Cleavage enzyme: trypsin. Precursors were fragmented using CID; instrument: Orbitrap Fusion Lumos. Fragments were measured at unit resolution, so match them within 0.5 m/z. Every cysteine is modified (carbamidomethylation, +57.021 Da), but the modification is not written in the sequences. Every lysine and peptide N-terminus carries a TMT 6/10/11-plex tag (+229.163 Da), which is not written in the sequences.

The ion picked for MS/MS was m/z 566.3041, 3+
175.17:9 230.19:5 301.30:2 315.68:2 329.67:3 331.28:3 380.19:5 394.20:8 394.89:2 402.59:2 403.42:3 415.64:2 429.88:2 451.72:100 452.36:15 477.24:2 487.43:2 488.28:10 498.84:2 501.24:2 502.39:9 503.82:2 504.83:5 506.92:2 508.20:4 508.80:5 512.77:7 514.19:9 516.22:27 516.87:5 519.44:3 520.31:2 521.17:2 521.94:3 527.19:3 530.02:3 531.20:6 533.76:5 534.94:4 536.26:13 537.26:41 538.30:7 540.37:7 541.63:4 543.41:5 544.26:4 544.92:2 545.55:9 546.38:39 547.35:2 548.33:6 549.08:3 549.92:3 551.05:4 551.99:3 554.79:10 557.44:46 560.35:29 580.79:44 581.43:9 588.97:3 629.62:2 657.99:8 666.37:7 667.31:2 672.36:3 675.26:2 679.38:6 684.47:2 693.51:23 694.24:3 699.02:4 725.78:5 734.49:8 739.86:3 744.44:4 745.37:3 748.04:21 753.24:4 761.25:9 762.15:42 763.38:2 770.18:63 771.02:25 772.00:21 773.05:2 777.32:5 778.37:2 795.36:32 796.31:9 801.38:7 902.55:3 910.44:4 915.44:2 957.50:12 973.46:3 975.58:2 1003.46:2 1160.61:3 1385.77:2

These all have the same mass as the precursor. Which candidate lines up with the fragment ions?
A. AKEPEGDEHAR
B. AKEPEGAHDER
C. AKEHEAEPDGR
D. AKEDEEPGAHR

D - AKEDEEPGAHR. Compare the matched b and y ions: 12 for A, 12 for B, 11 for C and 20 for D.

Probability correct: 0.99
What each peak is: y(1) (175.17) | b(1) (301.30) | b(4)^2+ (451.72) | b(5)^2+ (516.22) | y(5) (537.26) | y(5) isotope (538.30) | parent-18^3+ (560.35) | b(6)^2+ (580.79) | b(8)^2+ (657.99) | y(6) (666.37) | y(6) isotope (667.31) | b(9)^2+ (693.51) | y(10)^2+ (699.02) | b(10)^2+ (762.15) | y(7) (795.36) | y(7) isotope (796.31) | b(4) (902.55) | y(8) (910.44) | b(6) (1160.61) | b(9) (1385.77)